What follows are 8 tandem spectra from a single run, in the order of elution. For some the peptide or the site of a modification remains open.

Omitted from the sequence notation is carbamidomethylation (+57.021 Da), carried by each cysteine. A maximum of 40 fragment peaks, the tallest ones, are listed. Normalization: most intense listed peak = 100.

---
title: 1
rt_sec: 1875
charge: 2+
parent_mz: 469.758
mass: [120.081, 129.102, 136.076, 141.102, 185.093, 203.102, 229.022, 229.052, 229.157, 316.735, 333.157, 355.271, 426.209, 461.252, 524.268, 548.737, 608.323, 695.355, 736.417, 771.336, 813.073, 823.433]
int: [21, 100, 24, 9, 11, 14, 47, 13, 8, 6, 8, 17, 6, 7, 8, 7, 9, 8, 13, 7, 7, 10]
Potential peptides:
- KFGFGAKSP (prob. 85%)
What each peak is:
120.08 imm. F
185.09 y2-H2O
203.10 y2
333.16 GFGA internal
461.25 p-NH3 2+
608.32 b6
736.42 b7
823.43 b8

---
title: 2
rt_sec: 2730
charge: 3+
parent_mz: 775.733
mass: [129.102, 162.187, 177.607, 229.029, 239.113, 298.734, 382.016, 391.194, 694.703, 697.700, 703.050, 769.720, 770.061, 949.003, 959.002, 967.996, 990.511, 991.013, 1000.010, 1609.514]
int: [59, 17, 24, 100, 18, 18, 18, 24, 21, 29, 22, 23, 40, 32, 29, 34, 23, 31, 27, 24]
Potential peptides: none found

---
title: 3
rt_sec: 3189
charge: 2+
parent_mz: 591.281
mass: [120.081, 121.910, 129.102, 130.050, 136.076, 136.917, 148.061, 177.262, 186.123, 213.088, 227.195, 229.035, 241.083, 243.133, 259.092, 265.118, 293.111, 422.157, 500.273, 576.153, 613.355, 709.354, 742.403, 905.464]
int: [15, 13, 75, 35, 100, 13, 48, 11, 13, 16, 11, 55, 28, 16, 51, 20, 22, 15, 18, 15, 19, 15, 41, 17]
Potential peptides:
- KEELLEYEE (prob. 98%)
What each peak is:
130.05 y1-H2O
136.08 imm. Y
148.06 y1
243.13 EL internal
259.09 y2-H2O
422.16 y3-H2O
500.27 b4
613.36 b5
742.40 b6
905.46 b7

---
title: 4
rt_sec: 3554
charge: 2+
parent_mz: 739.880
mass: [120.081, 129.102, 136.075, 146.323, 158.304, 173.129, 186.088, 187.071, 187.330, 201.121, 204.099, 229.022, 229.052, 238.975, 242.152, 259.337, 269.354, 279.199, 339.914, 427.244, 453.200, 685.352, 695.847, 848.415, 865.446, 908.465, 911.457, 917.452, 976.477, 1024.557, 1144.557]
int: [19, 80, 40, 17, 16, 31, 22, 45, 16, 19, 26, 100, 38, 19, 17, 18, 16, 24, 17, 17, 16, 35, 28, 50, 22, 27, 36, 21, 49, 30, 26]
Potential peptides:
- KLQDEAYQVSLQG (prob. 90%)
What each peak is:
136.08 imm. Y
186.09 y2-H2O
187.07 y2-NH3
204.10 y2
685.35 b6
848.42 b7
865.45 y8
976.48 b8
1144.56 b10-H2O

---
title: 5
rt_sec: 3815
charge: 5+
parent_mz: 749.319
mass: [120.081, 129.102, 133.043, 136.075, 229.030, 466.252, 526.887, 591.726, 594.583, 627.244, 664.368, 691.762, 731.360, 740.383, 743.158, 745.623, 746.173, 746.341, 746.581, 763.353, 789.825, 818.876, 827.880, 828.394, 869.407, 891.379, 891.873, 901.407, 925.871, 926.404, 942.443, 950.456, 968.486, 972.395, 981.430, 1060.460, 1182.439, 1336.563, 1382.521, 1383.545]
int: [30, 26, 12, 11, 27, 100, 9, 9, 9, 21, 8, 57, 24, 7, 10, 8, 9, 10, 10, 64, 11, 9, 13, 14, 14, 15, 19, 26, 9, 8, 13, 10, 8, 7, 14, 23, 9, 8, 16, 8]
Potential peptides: no reliable match

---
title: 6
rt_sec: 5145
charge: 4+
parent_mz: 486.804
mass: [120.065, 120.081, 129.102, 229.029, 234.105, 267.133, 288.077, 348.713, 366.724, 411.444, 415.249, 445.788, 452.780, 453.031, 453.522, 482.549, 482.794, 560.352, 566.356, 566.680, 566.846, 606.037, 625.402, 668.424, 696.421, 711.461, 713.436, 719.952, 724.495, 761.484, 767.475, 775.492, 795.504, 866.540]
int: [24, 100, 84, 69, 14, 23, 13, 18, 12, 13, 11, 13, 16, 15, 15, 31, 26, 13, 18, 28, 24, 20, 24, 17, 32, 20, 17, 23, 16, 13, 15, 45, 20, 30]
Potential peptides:
- KIRPFAVAAVLRNIKFT (prob. 90%)
What each peak is:
120.07 y1
120.08 imm. F
267.13 y2
348.71 b6-NH3 2+
482.55 p-NH3 4+
566.85 y10 2+
606.04 y16 3+
696.42 b6-NH3
713.44 b6
775.49 b14 2+
866.54 b8-NH3

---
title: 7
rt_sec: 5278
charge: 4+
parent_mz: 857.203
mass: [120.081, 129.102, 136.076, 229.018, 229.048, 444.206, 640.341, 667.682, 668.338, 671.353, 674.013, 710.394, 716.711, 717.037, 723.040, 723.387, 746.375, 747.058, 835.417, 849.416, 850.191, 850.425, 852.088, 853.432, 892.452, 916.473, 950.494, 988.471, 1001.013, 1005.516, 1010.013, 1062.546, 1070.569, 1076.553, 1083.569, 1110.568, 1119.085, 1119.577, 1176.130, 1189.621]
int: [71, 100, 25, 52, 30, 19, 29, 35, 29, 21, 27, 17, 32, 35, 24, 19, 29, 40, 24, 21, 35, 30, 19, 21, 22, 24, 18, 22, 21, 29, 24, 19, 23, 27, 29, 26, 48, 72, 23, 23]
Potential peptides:
- KVANDNAPEHALRPGFLSTFALATDQGSKLGLS (prob. 60%)
What each peak is:
120.08 imm. F
746.38 b21 3+
850.43 b16-H2O 2+
950.49 b18-H2O 2+
988.47 y10-NH3
1001.01 b19-H2O 2+
1005.52 y10
1010.01 b19 2+
1076.55 y11
1083.57 b20 2+
1110.57 b21-NH3 2+
1119.09 b21 2+
1189.62 y12

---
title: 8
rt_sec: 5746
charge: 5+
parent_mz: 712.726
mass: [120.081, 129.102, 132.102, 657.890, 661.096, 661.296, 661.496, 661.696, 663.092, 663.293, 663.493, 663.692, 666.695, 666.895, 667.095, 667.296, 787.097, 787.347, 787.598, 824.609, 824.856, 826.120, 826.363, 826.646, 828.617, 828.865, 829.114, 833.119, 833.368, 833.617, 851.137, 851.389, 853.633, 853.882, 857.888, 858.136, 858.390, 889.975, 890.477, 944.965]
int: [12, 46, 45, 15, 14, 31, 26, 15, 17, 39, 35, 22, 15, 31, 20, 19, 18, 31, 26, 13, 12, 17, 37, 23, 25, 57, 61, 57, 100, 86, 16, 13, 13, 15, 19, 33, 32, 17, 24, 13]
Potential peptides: unidentified

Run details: Origin (species): Homo sapiens. Sample details: material: frontal cortex; clinical group: Alzheimer's disease. The proteins had been digested by Lys-N. Instrument: Orbitrap Eclipse (fragmentation by HCD).